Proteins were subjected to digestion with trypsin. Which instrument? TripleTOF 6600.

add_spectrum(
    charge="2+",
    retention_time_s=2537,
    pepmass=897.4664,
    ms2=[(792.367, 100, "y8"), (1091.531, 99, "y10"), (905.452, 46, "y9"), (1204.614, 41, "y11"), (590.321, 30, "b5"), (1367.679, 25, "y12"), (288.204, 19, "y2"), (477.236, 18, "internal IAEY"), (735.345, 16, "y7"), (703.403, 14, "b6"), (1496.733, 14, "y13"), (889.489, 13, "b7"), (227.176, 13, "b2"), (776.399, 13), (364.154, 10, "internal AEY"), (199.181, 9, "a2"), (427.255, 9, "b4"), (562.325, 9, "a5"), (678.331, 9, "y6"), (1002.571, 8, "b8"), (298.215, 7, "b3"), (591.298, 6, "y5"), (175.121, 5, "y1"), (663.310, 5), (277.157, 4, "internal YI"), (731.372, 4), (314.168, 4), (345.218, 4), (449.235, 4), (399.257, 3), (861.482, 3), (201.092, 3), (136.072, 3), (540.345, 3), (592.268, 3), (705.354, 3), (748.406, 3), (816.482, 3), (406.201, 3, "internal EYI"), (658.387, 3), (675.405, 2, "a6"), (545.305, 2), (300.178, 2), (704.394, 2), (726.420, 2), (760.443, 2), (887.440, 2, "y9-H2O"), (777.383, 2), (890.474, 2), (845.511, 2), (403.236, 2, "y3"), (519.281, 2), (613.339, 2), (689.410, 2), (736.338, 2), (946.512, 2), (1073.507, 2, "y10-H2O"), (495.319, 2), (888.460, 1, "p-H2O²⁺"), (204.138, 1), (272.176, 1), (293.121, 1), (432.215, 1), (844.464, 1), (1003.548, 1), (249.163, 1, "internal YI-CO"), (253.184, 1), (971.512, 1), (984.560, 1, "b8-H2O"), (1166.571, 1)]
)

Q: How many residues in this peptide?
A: 16 residues in total.

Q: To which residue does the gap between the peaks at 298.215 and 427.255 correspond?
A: The gap comes to 129.040. The residue that fits is glutamate (E), residue mass 129.043.

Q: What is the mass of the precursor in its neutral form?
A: The m/z less the proton mass (1.00728), all multiplied by 2, is 1792.918 Da.

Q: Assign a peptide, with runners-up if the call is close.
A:
- IIAEYIWIGGSGMDLR (secure, 99%)

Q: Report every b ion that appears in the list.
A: b2, b3, b4, b5, b6, b7 and b8.

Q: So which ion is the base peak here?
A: m/z 792.367 is identified as y8, representing the last 8 residues (GGSGMDLR), charge 1+.